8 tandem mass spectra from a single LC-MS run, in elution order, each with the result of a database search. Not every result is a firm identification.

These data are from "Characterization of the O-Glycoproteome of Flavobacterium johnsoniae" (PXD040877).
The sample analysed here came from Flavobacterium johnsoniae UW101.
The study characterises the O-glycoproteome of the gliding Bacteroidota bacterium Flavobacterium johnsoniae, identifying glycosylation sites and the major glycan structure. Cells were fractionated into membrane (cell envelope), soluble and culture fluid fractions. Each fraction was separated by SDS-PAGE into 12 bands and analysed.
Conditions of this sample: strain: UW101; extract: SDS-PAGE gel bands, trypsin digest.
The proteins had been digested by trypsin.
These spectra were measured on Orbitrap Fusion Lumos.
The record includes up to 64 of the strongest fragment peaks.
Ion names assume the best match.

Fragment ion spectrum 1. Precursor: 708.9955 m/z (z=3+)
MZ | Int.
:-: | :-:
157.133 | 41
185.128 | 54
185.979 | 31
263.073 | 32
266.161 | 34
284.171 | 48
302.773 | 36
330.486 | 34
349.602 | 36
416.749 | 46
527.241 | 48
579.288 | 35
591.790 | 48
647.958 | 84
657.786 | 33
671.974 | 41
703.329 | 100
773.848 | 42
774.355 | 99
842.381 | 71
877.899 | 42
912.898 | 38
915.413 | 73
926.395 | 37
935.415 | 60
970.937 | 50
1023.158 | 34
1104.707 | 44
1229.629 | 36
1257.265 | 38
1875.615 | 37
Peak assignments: 284.171 y2; 915.413 y9; 773.848 y16 2+; 935.415 y19 2+; 970.937 y20 2+; 185.128 b2; 579.288 b6; 842.381 b18 2+; 877.899 b19 2+; 266.161 y2-H2O; 926.395 y19-H2O 2+; 157.133 a2; 703.329 p-NH3 3+
Candidate: LAADAHGAHGTAHGESAEASHK (confidence 0.90)
Mods: none
Mass error: -4.1 ppm
Bonds covered: 7 of 21
Taxon: Flavobacterium johnsoniae
Order not fixed by the main ion series: L1-A2, D4-H6, G7-H13, G14-E18, H21-K22

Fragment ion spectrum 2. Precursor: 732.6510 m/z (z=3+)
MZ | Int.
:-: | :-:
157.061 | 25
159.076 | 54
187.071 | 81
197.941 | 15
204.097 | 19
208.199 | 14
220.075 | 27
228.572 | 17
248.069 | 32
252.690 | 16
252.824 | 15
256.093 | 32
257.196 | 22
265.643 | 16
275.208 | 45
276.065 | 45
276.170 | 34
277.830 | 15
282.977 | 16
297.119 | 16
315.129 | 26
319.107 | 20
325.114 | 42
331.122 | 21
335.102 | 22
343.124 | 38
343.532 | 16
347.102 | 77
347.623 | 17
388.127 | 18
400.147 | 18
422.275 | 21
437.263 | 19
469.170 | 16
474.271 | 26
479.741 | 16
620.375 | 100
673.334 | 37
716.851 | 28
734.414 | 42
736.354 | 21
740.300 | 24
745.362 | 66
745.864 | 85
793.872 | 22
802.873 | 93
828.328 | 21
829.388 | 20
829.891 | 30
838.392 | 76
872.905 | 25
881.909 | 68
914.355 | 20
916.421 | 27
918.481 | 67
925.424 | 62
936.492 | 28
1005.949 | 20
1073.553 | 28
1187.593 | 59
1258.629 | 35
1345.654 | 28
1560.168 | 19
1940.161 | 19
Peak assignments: 275.208 y2; 422.275 y3; 620.375 y5; 734.414 y6; 936.492 y7; 1073.553 y8; 1187.593 y10; 1258.629 y11; 1345.654 y12; 673.334 y12 2+; 716.851 y13 2+; 745.362 y14 2+; 802.873 y15 2+; 838.392 y16 2+; 881.909 y17 2+; 925.424 y18 2+; 187.071 b2; 347.102 b3; 257.196 y2-H2O; 918.481 y7-H2O; 736.354 y14-H2O 2+; 793.872 y15-H2O 2+; 829.388 y16-H2O 2+; 872.905 y17-H2O 2+; 916.421 y18-H2O 2+; 159.076 a2; 319.107 a3; 220.075 internal-C(cam)S-CO; 248.069 internal-C(cam)S; 276.065 internal-DC(cam); 276.170 internal-FK; 331.122 internal-SADG; 335.102 internal-C(cam)SS; 474.271 internal-PTFK; 745.864 y14 2+ isotope; 829.891 y16-H2O 2+ isotope
Candidate: ADC(cam)SSADGSSAGGHW(ox)NPTFKK (confidence 0.90)
Mods: carbamidomethylation on C3 and oxidation on W15
Mass error: -1.2 ppm
Bonds covered: 16 of 20
Taxon: Flavobacterium johnsoniae
Order not fixed by the main ion series: A1-D2, P17-T18

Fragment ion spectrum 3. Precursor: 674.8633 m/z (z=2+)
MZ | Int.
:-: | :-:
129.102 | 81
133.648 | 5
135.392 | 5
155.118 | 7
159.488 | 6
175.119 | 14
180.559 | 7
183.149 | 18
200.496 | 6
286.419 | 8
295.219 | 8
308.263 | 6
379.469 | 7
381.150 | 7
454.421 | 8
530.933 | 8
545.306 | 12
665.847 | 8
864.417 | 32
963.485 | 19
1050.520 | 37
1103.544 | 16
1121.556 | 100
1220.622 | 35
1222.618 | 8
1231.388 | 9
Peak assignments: 175.119 y1; 545.306 y4; 864.417 y6; 963.485 y7; 1050.520 y8; 1121.556 y9; 1220.622 y10; 1103.544 y9-H2O
Candidate: KVASVTW(diox)EQIR (confidence 0.85)
Mods: dioxidation on W7
Mass error: -1.9 ppm
Bonds covered: 7 of 10
Taxon: Flavobacterium johnsoniae
Order not fixed by the main ion series: T6-W7, E8-I10

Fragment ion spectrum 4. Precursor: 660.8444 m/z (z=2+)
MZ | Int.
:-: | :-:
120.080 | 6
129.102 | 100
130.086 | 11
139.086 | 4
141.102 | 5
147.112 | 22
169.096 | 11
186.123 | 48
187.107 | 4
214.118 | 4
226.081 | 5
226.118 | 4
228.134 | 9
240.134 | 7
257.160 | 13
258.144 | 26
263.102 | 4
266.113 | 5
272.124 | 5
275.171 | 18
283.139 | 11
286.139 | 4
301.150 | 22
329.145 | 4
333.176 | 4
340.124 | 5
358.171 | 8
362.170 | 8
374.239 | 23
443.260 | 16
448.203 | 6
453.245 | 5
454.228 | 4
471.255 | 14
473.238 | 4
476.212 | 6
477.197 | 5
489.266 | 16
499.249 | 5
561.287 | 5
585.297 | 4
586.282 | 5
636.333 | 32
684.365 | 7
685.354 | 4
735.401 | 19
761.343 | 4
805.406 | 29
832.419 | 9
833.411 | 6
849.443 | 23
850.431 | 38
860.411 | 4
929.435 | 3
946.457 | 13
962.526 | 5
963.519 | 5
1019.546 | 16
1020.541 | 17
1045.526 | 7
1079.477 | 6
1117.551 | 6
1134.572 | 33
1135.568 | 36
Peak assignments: 147.112 y1; 275.171 y2; 374.239 y3; 489.266 y4; 636.333 y5; 735.401 y6; 849.443 y7; 962.526 y8; 1019.546 y9; 1134.572 y10; 186.123 b2; 301.150 b3; 358.171 b4; 471.255 b5; 585.297 b6; 684.365 b7; 946.457 b9; 1045.526 b10; 129.102 y1-H2O; 130.086 y1-NH3; 257.160 y2-H2O; 258.144 y2-NH3; 832.419 y7-NH3; 1117.551 y10-NH3; 169.096 b2-NH3; 283.139 b3-H2O; 453.245 b5-H2O; 454.228 b5-NH3; 929.435 b9-NH3; 443.260 a5; 214.118 internal-NV; 228.134 internal-IN; 263.102 internal-FD; 286.139 internal-DGI; 362.170 internal-VFD; 476.212 internal-NVFD; 120.080 imm. F; 1020.541 y9 isotope; 1135.568 y10 isotope
Candidate: GKDGINVFDVQK as its M+1 isotope (confidence 0.90)
Mods: none
Bonds covered: 10 of 11
Taxon: Flavobacterium johnsoniae
Order not fixed by the main ion series: G1-K2

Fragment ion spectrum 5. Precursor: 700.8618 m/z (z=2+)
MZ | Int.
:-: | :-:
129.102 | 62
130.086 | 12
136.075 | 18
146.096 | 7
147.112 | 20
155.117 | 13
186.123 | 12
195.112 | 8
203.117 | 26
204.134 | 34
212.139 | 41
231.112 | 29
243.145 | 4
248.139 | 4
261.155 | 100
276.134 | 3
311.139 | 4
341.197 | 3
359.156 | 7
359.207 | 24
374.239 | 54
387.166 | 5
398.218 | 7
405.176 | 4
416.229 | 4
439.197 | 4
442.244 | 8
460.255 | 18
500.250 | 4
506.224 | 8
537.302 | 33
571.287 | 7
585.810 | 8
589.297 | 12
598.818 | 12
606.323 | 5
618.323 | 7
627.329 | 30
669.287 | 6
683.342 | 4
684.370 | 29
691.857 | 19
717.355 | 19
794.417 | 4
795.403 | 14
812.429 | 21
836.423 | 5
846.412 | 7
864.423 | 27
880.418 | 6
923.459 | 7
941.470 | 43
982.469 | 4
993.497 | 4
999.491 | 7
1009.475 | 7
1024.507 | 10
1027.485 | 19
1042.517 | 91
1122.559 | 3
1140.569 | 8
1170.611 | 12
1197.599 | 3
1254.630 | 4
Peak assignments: 147.112 y1; 204.134 y2; 261.155 y3; 374.239 y4; 537.302 y5; 684.370 y6; 812.429 y7; 941.470 y8; 1042.517 y9; 1170.611 y10; 585.810 y10 2+; 231.112 b2; 359.207 b3; 460.255 b4; 589.297 b5; 717.355 b6; 864.423 b7; 1027.485 b8; 1140.569 b9; 1197.599 b10; 129.102 y1-H2O; 130.086 y1-NH3; 186.123 y2-H2O; 243.145 y3-H2O; 795.403 y7-NH3; 923.459 y8-H2O; 1024.507 y9-H2O; 341.197 b3-H2O; 442.244 b4-H2O; 571.287 b5-H2O; 846.412 b7-H2O; 1009.475 b8-H2O; 1122.559 b9-H2O; 146.096 a1; 203.117 a2; 836.423 a7; 999.491 a8; 691.857 p-H2O 2+; 248.139 internal-QF-CO; 276.134 internal-QF; 311.139 internal-FY; 359.156 internal-TEQ; 387.166 internal-EQF-H2O; 405.176 internal-EQF; 439.197 internal-QFY; 506.224 internal-TEQF; 136.075 imm. Y
Candidate: (+26)-FGKTEQFYLGGK (confidence 0.60)

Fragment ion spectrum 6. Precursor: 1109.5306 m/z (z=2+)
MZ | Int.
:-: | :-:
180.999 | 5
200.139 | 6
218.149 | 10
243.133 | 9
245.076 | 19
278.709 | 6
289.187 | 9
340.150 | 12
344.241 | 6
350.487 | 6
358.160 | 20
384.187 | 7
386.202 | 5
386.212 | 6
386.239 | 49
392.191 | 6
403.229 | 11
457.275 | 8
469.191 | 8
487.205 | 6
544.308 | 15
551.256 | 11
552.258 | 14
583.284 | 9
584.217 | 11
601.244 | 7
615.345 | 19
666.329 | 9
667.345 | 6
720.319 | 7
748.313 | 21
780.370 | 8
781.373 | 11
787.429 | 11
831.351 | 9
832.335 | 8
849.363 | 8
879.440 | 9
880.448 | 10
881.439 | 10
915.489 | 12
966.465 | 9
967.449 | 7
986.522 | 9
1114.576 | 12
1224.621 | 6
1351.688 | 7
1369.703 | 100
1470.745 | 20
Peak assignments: 218.149 y2; 289.187 y3; 386.239 y4; 457.275 y5; 544.308 y6; 615.345 y7; 787.429 y9; 915.489 y10; 986.522 y11; 1114.576 y12; 1369.703 y15; 1470.745 y16; 245.076 b2; 358.160 b3; 487.205 b4; 601.244 b5; 748.313 b6; 849.363 b7; 200.139 y2-H2O; 1351.688 y15-H2O; 340.150 b3-H2O; 469.191 b4-H2O; 584.217 b5-NH3; 831.351 b7-H2O; 832.335 b7-NH3; 720.319 a6; 243.133 internal-IE; 384.187 internal-PSAQ; 583.284 internal-PSAQAQ
Candidate: (ac)-SDIENFTPSAQAQTAASAPAAK (confidence 0.70)

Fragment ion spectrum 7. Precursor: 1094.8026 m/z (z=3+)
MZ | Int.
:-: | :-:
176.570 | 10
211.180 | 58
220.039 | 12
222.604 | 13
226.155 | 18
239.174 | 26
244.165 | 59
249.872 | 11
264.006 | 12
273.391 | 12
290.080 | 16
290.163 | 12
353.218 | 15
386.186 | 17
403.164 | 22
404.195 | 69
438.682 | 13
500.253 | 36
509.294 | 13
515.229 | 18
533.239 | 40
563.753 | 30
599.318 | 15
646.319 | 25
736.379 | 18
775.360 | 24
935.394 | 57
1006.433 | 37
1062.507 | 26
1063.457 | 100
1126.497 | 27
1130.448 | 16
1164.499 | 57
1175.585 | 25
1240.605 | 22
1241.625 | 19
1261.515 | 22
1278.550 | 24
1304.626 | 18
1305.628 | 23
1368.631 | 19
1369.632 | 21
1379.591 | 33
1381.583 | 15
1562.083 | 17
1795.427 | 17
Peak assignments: 244.165 y2; 404.195 y3; 533.239 y4; 646.319 y5; 775.360 y6; 935.394 y7; 1006.433 y8; 1063.457 y9; 1164.499 y10; 1278.550 y11; 1379.591 y12; 500.253 b4; 599.318 b5; 736.379 b6; 1126.497 b9; 563.753 b9 2+; 1368.631 b11; 226.155 y2-H2O; 386.186 y3-H2O; 515.229 y4-H2O; 1261.515 y11-NH3; 1062.507 b9-CH4SO; 1175.585 b10-CH4SO; 1304.626 b11-CH4SO; 290.080 internal-C(cam)E; 403.164 internal-C(cam)EI; 1305.628 b11-CH4SO isotope; 1369.632 b11 isotope
Candidate: (ac)-VLNMVHQM(ox)DLEGFGNC(cam)TNTGAC(cam)EIEC(cam)PK (confidence 0.80)

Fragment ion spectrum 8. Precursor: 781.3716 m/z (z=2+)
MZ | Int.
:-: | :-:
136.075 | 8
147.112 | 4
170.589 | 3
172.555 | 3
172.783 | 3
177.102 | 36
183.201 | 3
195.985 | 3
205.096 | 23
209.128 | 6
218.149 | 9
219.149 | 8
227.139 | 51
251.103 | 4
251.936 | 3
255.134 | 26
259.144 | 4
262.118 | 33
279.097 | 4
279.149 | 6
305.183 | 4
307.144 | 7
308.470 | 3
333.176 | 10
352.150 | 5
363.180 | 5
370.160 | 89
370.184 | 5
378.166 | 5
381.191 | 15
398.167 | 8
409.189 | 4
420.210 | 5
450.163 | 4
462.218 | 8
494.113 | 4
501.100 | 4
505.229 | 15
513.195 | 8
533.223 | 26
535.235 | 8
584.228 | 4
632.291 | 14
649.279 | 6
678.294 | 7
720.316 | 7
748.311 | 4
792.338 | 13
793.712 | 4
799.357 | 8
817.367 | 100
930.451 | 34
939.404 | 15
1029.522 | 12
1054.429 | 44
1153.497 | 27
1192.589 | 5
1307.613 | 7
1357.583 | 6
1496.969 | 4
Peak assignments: 147.112 y1; 305.183 y3; 420.210 y4; 535.235 y5; 649.279 y6; 720.316 y7; 817.367 y8; 409.189 y8 2+; 930.451 y9; 1029.522 y10; 1192.589 y11; 1307.613 y12; 255.134 b2; 370.160 b3; 533.223 b4; 632.291 b5; 799.357 y8-H2O; 352.150 b3-H2O; 227.139 a2; 505.229 a4; 251.103 internal-DY-CO; 279.097 internal-DY; 378.166 internal-VDY; 398.167 internal-PAND; 513.195 internal-PANDD; 584.228 internal-PANDDA; 136.075 imm. Y
Candidate: (+26)-EVDYVIPANDDASK (confidence 0.90)
Mods: an acetaldehyde adduct on the N-terminus
Mass error: -1.4 ppm
Bonds covered: 11 of 13
Taxon: Flavobacterium johnsoniae
Order not fixed by the main ion series: E1-V2, A12-S13